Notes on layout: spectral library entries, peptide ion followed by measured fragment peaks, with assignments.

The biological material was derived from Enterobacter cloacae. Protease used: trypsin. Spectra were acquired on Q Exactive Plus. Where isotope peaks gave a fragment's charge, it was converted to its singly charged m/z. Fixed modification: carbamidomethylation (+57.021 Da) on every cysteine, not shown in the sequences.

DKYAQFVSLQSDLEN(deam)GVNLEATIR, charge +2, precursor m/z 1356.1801
- peak 244.129 2 <b2>
- peak 288.203 2 <y2>
- peak 347.171 2 <int. AQF>
- peak 363.165 3 <int. YAQ>
- peak 389.178 3 <b3-18>
- peak 389.247 4 <y3>
- peak 391.197 2
- peak 407.193 5 <b3>
- peak 460.287 10 <y4>
- peak 478.230 5 <b4>
- peak 510.234 3 <int. YAQF>
- peak 518.224 2
- peak 571.245 2
- peak 589.327 4 <y5>
- peak 606.289 6 <b5>
- peak 609.302 3
- peak 702.417 3 <y6>
- peak 725.363 3 <a6>
- peak 753.356 10 <b6>
- peak 765.389 2
- peak 807.406 3
- peak 816.460 8 <y7>
- peak 824.431 4 <a7>
- peak 835.403 4 <b7-17>
- peak 852.425 21 <b7>
- peak 915.527 3 <y8>
- peak 939.459 7 <b8>
- peak 972.547 70 <y9>
- peak 1017.507 2
- peak 1034.529 4 <b9-18>
- peak 1052.542 10 <b9>
- peak 1069.560 5 <y10-18>
- peak 1087.574 33 <y10>
- peak 1162.580 2 <b10-18>
- peak 1180.600 8 <b10>
- peak 1216.616 12 <y11>
- peak 1267.630 3 <b11>
- peak 1329.701 19 <y12>
- peak 1347.187 3
- peak 1382.659 7 <b12>
- peak 1444.727 10 <y13>
- peak 1495.742 3 <b13>
- peak 1513.743 2 <y14-18>
- peak 1531.759 31 <y14>
- peak 1624.787 9 <b14>
- peak 1626.772 2
- peak 1641.817 2 <y15-18>
- peak 1642.793 14 <y15-17>
- peak 1659.818 24 <y15>
- peak 1721.802 2 <b15-18>
- peak 1739.813 17 <b15>
- peak 1772.901 18 <y16>
- peak 1841.917 5 <y17-18>
- peak 1859.934 61 <y17>
- peak 1959.005 18 <y18>
- peak 1960.988 4
- peak 2106.065 20 <y19>
- peak 2217.107 4 <y20-17>
- peak 2234.129 4 <y20>
- peak 2305.174 4 <y21>
- peak 2596.325 7 <y23>
- peak 2676.318 4
- peak 2694.336 19
- peak 2711.354 100 <parent>
ID confidence: 0.99

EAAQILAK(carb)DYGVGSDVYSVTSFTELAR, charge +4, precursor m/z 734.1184
- peak 226.119 5
- peak 233.094 5 <int. YS-18>
- peak 242.078 5 <int. GSD-18>
- peak 246.157 5 <y2>
- peak 251.103 6 <int. YS>
- peak 254.114 4 <b3-18>
- peak 260.089 5 <int. GSD>
- peak 271.141 7 <int. AAQ>
- peak 272.173 9
- peak 299.140 5
- peak 332.162 5
- peak 341.148 4
- peak 359.157 8 <int. VGSD>
- peak 359.241 9 <y3>
- peak 382.174 13 <b4-18>
- peak 400.184 10 <b4>
- peak 403.224 4
- peak 428.179 4
- peak 467.263 4
- peak 468.249 4
- peak 471.264 4 <y4-17>
- peak 488.285 11 <y4>
- peak 495.256 19 <b5-18>
- peak 513.269 16 <b5>
- peak 585.343 6
- peak 589.334 42 <y5>
- peak 608.343 14 <b6-18>
- peak 626.356 13 <b6>
- peak 679.385 5 <b7-18>
- peak 680.367 7 <b7-17>
- peak 697.392 11 <b7>
- peak 719.339 6
- peak 729.435 4
- peak 736.403 41 <y6>
- peak 756.438 5
- peak 790.417 4
- peak 805.419 7 <y7-18>
- peak 823.435 65 <y7>
- peak 829.443 15
- peak 832.437 11
- peak 849.453 4
- peak 851.462 5 <b8-17>
- peak 868.495 4 <b8>
- peak 869.520 5
- peak 888.462 5
- peak 906.470 8 <y8-18>
- peak 924.482 100 <y8>
- peak 937.928 6
- peak 945.521 4
- peak 953.552 4
- peak 962.548 12
- peak 966.508 8
- peak 970.575 8
- peak 983.524 6 <b9>
- peak 1023.551 18 <y9>
- peak 1049.505 4
- peak 1092.572 7 <y10-18>
- peak 1110.584 38 <y10>
- peak 1145.365 7
- peak 1255.631 7 <y11-18>
- peak 1273.646 23 <y11>
- peak 1599.866 5
- peak 1974.007 11
- peak 2113.273 4
ID confidence: 0.90